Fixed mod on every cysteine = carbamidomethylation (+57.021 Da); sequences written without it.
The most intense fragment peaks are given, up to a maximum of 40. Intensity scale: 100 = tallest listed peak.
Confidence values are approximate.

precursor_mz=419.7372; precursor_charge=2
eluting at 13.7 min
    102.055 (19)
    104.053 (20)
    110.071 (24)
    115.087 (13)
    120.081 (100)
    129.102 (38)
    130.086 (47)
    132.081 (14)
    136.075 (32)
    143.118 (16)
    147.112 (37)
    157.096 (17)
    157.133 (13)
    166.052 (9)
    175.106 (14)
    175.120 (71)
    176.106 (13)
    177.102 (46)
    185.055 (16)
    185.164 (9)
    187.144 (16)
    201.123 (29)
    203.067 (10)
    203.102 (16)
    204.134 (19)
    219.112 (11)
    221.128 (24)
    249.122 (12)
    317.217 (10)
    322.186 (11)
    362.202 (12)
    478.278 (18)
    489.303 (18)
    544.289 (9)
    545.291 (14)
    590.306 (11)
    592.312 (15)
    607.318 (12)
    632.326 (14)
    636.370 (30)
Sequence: TTFATAVK
Estimated probability: 95%
Other contenders: none close
Modifications: none; Calculated mass: 837.4596 Da; Bond coverage: 4 of 7; Order not shown by the fragments: A4-T5, A6-V7
Ions assigned: 147.112 [y_1] | 317.217 [y_3] | 489.303 [y_5] | 636.370 [y_6] | 203.102 [b_2] | 129.102 [y_1-H2O] | 130.086 [y_1-NH3] | 201.123 [y_4-NH3^2] | 175.106 [a_2] | 120.081 [imm(F)]

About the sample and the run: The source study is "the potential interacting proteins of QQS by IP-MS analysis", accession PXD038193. The sample under study is from Arabidopsis thaliana. Sample conditions: material: anthers; time: flower stage 12-15; genotype: QQS overexpression (35S:QQS-Flag); extract: anti-FLAG immunoprecipitation. The sample was digested using trypsin. Acquisition details: instrument LTQ, fragmentation HCD.